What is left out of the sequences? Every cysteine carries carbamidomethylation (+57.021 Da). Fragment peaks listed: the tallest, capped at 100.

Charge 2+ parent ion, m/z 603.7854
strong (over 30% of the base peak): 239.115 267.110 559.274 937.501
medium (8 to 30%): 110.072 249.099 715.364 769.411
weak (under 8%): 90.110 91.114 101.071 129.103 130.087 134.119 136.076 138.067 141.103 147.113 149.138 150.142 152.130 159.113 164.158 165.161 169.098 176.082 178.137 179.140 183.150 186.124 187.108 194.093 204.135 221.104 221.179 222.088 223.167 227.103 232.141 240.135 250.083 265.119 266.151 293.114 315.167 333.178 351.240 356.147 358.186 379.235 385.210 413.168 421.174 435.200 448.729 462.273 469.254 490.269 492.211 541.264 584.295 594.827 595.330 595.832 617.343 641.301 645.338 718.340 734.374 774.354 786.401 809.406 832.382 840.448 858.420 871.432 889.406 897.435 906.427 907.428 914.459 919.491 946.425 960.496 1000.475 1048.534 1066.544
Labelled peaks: y1 (147.113); y6 (715.364); y6²⁺ (358.186); y7 (786.401); y8 (914.459); b2 (293.114); b3 (421.174); b4 (492.211); y1-H2O (129.103); y1-NH3 (130.087); y8-NH3 (897.435); y8-H2O²⁺ (448.729); a2 (265.119); imm. Q (101.071); imm. Y (136.076)
ID: YEQAPEDVQK
How sure: medium
Alternative assignments: YEQAPDDVAAK (very low)
Different peptides fit this precursor.
Further peaks fit a co-eluting peptide: HEPAPIPEEGK, charge 2, m/z 602.30; its peaks: y2 (204.135); b2 (267.110); y3 (333.178); b4 (435.200); y5 (559.274); b6 (645.338); y7 (769.411); y8 (840.448); b8 (871.432); y9 (937.501); b9 (1000.475); y10 (1066.544)

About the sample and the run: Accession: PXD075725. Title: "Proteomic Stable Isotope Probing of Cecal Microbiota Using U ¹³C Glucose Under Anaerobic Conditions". Experimental condition: organism: mouse cecal microbiota; treatment: 100% U-13C glucose labelling; medium: deoxygenated M9 medium with 0.3 g/L sodium thioglycolate; setting: anaerobic incubation. Enzyme: trypsin. The measurements used Orbitrap Fusion Lumos as the mass spectrometer and HCD for fragmentation.